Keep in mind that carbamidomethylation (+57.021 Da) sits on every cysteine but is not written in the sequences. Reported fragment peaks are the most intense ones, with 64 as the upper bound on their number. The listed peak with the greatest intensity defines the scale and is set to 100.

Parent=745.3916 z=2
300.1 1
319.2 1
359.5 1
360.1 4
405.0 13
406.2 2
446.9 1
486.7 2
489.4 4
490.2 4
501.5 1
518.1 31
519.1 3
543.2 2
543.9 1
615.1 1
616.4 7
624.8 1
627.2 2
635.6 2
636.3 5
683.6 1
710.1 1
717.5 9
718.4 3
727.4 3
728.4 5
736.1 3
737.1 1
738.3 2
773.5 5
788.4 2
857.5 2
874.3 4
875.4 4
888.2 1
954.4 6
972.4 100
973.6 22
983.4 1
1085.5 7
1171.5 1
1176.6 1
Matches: {"AFWLPSATPEATAK": "99%"}
Mods: none
Theoretical neutral mass: 1488.7613 Da
Matched intensity: 82%
Backbone bonds with an ion: 6 of 13
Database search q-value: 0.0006
Observed mass: 1488.769 Da
Order not fixed by the main ion series: A1-F2, S6-A7, P9-K14
Annotation:
300.1 1 ?
319.2 1 ?
359.5 1 ?
360.1 4 ?
405.0 13 b3
406.2 2 b3+i
446.9 1 ?
486.7 2 y10^2
489.4 4 ?
490.2 4 a4
501.5 1 ?
518.1 31 b4
519.1 3 ?
543.2 2 ?
543.9 1 ?
615.1 1 ?
616.4 7 y6
624.8 1 ?
627.2 2 ?
635.6 2 ?
636.3 5 y12^2
683.6 1 ?
710.1 1 ?
717.5 9 y7
718.4 3 y7+i
727.4 3 ?
728.4 5 ?
736.1 3 ?
737.1 1 ?
738.3 2 ?
773.5 5 b7
788.4 2 ?
857.5 2 ?
874.3 4 b8
875.4 4 y9
888.2 1 ?
954.4 6 y10-H2O
972.4 100 y10
973.6 22 y10+i
983.4 1 ?
1085.5 7 y11
1171.5 1 ?
1176.6 1 ?

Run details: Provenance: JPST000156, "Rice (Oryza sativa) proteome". In terms of species, the sample is from Oryza sativa. Sample conditions: material: undifferentiated cultured cells; extract: tryptic digest; fraction: IEF fraction 4. Peptides were generated by digestion with trypsin. Data acquired on LTQ Orbitrap. Fragment masses are of low resolution, good to about 0.5 m/z.